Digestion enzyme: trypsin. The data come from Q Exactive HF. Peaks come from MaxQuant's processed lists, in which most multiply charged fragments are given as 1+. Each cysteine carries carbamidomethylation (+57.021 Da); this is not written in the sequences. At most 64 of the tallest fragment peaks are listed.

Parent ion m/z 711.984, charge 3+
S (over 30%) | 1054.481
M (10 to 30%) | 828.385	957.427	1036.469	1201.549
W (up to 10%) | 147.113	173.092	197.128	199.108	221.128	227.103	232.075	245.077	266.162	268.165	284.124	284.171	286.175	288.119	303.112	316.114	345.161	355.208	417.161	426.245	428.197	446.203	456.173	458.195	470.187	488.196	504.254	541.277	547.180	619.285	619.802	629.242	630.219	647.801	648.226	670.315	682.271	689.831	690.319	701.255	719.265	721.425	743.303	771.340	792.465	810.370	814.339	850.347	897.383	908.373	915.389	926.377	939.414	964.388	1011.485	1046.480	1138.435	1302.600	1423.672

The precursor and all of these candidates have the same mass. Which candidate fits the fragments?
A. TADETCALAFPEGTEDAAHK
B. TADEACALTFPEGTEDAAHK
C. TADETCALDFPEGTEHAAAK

B

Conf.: firm, 99%
Peak labels:
- y10, 1054.481
- y11, 1201.549
- y8, 828.385
- y10-H2O, 1036.469
- y9, 957.427
- y12, 1302.600
- b2, 173.092
- internal PE, 227.103
- b3, 288.119
- y4, 426.245
- internal PE-CO, 199.108
- b9-H2O, 915.389
- internal ADE, 316.114
- internal DE, 245.077
- y2, 284.171
- internal AC, 232.075
- y9-H2O, 939.414
- b7, 719.265
- b7-H2O, 701.255
- y6, 670.315
- internal CAL, 345.161
- internal ACA, 303.112
- internal PEG, 284.124
- y3, 355.208
- y5, 541.277
- internal ALT-H2O, 268.165
- b5-H2O, 470.187
- y2-H2O, 266.162
- b6-H2O, 630.219
- internal CALT, 446.203
- b8-H2O, 814.339
- y8-H2O, 810.370
- internal PEGTED, 629.242
- b5, 488.196
- y1, 147.113
- internal ALT, 286.175
- b6, 648.226
- b4, 417.161